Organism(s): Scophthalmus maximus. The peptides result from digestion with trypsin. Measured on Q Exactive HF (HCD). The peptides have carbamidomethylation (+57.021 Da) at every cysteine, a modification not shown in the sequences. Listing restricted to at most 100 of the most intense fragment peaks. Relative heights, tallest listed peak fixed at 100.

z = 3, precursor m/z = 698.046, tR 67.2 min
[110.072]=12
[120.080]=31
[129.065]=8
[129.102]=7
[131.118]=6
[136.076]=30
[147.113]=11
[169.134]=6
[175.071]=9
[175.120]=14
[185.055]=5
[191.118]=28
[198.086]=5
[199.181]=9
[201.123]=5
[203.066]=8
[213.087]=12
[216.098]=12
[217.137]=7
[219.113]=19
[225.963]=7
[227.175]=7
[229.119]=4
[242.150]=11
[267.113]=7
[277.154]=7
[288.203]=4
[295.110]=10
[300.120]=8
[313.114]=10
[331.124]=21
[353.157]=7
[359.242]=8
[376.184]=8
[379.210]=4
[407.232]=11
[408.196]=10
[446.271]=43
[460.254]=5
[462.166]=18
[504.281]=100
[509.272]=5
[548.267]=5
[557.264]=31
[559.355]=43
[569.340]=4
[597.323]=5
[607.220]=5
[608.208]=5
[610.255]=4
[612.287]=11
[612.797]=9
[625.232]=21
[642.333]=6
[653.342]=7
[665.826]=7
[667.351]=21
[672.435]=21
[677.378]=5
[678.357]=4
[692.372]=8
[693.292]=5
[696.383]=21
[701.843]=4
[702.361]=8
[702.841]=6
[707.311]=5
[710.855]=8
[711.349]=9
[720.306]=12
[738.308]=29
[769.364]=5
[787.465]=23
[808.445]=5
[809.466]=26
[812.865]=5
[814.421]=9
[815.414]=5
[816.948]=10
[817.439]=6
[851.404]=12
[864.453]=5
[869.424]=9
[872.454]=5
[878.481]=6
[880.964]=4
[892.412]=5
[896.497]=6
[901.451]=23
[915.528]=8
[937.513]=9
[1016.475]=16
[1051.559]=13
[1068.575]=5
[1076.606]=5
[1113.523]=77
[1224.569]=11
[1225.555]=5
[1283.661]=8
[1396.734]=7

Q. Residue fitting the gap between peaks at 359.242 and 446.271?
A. Here the gap is 87.029, a match for serine (S) with its residue mass of 87.032.

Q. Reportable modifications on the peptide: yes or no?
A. Yes; oxidation on H10.

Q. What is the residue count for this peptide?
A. A total of 18 residues.

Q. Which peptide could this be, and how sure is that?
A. AFLQHVLSQH[Oxidation]QDLLSAIR
Confidence in the match: probable, 90%

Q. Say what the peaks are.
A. imm. H = 110.072 | imm. F = 120.080 | y1 = 175.120 | a2 = 191.118 | b2 = 219.113 | y2 = 288.203 | y3 = 359.242 | internal LQH = 379.210 | y4 = 446.271 | b4 = 460.254 | y5 = 559.355 | b5 = 597.323 | y11^2 = 642.333 | b11^2 = 653.342 | y6 = 672.435 | parent-NH3^3 = 692.372 | b6 = 696.383 | b12-H2O^2 = 701.843 | b12^2 = 710.855 | y7 = 787.465 | y14-NH3^2 = 808.445 | b7 = 809.466 | b14-NH3^2 = 815.414 | y14^2 = 816.948 | y15-NH3^2 = 872.454 | b8-H2O = 878.481 | y15^2 = 880.964 | b8 = 896.497 | y8 = 915.528 | y16^2 = 937.513 | y9-NH3 = 1051.559 | y9 = 1068.575 | y11 = 1283.661 | y12 = 1396.734

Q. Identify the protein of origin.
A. ATP synthase subunit alpha (F2P81_016184, A0A6A4SGJ5), residues 557 to 574; it is shared, with other genes numbering 4.

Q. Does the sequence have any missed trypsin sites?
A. The peptide contains none.

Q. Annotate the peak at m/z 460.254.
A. The annotation at m/z 460.254 is b4, which stands for the first 4 residues (AFLQ), charge 1+.